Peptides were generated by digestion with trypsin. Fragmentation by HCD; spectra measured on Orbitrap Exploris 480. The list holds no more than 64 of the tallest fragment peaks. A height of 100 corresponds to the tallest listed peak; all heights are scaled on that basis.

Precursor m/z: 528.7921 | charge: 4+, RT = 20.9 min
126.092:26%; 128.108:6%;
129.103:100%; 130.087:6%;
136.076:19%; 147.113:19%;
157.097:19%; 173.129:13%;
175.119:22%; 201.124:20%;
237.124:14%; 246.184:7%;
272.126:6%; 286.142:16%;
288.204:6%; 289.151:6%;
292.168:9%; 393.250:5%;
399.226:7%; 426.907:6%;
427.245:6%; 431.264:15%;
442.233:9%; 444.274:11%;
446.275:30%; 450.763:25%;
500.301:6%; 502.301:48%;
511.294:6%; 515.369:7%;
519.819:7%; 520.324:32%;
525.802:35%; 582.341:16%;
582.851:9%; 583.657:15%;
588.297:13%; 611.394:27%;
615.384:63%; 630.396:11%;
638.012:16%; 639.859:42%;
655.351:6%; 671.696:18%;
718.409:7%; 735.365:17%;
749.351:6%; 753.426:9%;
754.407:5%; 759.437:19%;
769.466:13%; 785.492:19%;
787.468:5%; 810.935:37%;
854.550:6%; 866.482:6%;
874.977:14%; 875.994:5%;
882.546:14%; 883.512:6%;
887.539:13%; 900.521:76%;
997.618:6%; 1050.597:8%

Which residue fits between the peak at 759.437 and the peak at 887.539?
A gap of 128.102 fits lysine (K), residue mass 128.095.

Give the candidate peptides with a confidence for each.
VTYKDAGVDIYKEDKVIR
Match probability: 99%

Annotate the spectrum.
mz,ion
639.859,y10^2
810.935,y14^2
525.802,y8^2
175.119,y1
201.124,b2
136.076,imm Y
759.437,y6
671.696,y17^3
735.365,b7
638.012,y16^3
582.341,y9^2
583.657,y15^3
874.977,y15^2
173.129,a2
887.539,y7
630.396,y5
444.274,y7^2
753.426,y13^2
1050.597,y8
515.369,y4
288.204,y2
272.126,internal GVD
427.245,y10^3 13C
426.907,y10^3
Probably co-isolated: RILLDSAIR, 2+, precursor 528.83. Ions: y4 446.275, b5 611.394, y7 787.468, b8 882.546